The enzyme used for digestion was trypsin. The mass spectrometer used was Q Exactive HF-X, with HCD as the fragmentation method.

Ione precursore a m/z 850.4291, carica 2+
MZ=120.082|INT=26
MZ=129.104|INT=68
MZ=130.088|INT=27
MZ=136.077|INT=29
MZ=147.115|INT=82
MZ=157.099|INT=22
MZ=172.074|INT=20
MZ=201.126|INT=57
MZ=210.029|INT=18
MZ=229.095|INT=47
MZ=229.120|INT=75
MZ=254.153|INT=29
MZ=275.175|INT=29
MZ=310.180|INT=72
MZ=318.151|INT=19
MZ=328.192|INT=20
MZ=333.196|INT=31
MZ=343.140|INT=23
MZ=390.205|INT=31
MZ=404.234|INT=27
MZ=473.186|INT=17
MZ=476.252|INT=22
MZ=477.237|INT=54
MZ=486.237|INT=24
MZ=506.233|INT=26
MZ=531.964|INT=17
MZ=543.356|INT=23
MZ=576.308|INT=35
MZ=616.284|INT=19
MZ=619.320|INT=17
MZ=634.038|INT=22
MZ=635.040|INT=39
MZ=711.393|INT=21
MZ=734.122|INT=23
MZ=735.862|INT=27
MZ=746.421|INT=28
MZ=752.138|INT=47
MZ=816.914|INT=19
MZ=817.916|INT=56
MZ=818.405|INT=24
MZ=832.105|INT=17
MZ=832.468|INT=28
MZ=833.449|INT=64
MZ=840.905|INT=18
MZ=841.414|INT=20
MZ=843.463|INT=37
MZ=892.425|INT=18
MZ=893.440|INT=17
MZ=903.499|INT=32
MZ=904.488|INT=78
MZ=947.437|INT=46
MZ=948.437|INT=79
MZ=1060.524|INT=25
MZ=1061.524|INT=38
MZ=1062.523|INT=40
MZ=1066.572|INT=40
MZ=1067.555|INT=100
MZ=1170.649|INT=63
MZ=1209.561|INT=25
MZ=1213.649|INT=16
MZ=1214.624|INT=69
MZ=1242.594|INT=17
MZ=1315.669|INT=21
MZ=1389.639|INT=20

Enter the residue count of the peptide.
Length: 17 residues.

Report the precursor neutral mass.
Subtract 1.00728 from the m/z and multiply the result by 2: 1698.844 Da.

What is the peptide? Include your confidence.
GVNNTFYASGIVSN(deam)GAK
Certainty: high, 98%

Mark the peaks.
immonium F 120.082, a2 129.104, y1-NH3 130.088, immonium Y 136.077, y1 147.115, b2 157.099, y2-NH3 201.126, y3 275.175, y4 390.205, y5 477.237, b5 486.237, y6 576.308, b6-NH3 616.284, y8 746.421, y9 833.449, y10 904.488, y11 1067.555, y12 1214.624, y13 1315.669